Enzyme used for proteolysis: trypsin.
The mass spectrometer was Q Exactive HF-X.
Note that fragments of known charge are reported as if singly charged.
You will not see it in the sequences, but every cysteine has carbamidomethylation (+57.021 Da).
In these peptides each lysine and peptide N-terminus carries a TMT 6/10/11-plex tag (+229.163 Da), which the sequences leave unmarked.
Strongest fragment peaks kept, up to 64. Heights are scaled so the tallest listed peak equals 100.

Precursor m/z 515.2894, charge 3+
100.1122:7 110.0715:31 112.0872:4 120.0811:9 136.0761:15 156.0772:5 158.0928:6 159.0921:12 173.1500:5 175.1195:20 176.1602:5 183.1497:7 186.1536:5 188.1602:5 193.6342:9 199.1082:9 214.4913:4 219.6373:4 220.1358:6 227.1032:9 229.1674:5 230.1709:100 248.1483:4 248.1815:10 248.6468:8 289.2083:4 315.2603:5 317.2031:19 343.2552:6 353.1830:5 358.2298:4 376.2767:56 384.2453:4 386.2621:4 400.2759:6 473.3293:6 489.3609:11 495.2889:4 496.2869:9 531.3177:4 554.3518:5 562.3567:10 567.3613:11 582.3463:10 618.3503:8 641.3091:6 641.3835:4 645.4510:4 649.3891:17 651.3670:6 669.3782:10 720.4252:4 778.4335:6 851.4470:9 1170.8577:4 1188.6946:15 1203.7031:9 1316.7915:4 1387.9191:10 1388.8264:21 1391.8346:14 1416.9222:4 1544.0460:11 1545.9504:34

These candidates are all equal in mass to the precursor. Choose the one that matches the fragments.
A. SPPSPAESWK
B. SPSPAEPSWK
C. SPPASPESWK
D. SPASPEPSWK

Choice C, SPPASPESWK. b and y ions with a match: 5 for A, 5 for B, 7 for C and 5 for D.

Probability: 99%
Fragment assignments:
230.17  whole tag
376.28  y1
317.20  b1
649.39  y3
159.09  W immonium
582.35  b4
562.36  y2
669.38  b5
651.37  b5-H2O
778.43  y4
353.18  int. PPAS
554.35  a4
386.26  a2
641.38  a5
289.21  a1